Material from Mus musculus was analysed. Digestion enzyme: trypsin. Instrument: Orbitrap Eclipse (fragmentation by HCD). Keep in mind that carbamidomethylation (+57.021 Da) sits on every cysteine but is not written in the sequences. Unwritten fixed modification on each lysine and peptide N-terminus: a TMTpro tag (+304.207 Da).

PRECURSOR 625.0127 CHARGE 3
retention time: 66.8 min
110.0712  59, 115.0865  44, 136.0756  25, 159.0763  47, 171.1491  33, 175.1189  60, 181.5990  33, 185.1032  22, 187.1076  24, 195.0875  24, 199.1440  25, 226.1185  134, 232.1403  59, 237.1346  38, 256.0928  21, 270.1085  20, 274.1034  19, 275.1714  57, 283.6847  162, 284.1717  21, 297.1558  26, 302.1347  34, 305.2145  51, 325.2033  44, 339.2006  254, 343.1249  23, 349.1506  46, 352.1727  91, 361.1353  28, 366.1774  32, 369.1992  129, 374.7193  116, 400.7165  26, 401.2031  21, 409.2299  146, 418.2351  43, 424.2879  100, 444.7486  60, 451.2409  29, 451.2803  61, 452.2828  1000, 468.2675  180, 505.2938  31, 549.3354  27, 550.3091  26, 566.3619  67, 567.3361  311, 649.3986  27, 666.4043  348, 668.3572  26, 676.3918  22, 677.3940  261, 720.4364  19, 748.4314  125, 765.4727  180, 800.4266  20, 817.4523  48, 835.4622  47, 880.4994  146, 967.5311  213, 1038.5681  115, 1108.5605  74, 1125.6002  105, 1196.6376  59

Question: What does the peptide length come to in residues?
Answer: Residues: 15.

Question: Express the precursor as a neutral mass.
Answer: 1872.016 Da [(m/z − 1.00728) × 3].

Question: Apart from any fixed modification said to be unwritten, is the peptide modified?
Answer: Negative.

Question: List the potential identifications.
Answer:
#1 FPQASASDVVVVHGR (confident, 99%)

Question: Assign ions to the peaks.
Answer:
* 452.2828 = b(1)+
* 666.4043 = y(6)+
* 567.3361 = y(5)+
* 677.3940 = b(3)+
* 967.5311 = y(9)+
* 468.2675 = y(4)+
* 765.4727 = y(7)+
* 880.4994 = y(8)+
* 226.1185 = int(PQ)
* 369.1992 = y(3)+
* 748.4314 = b(4)+
* 1038.5681 = y(10)+
* 1125.6002 = y(11)+
* 424.2879 = a(1)+
* 352.1727 = y(3)-NH3+
* 1108.5605 = b(8)+
* 175.1189 = y(1)+
* 1196.6376 = y(12)+
* 110.0712 = immonium H
* 232.1403 = y(2)+
* 305.2145 = whole tag
* 817.4523 = b(5)-H2O+
* 159.0763 = int(AS)
* 835.4622 = b(5)+
* 237.1346 = int(VH)
* 302.1347 = int(SDV)
* 171.1491 = int(VV-CO)
* 451.2409 = y(4)-NH3+
* 361.1353 = int(SASD)
* 649.3986 = a(3)+
* 549.3354 = b(2)+
* 550.3091 = y(5)-NH3+
* 297.1558 = int(PQA)
* 199.1440 = int(VV)
* 195.0875 = int(HG)
* 185.1032 = y(3)++
* 256.0928 = int(ASD-H2O)
* 401.2031 = int(SDVV)
* 284.1717 = y(5)++
* 274.1034 = int(ASD)
* 720.4364 = a(4)+

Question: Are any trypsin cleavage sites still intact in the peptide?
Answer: None.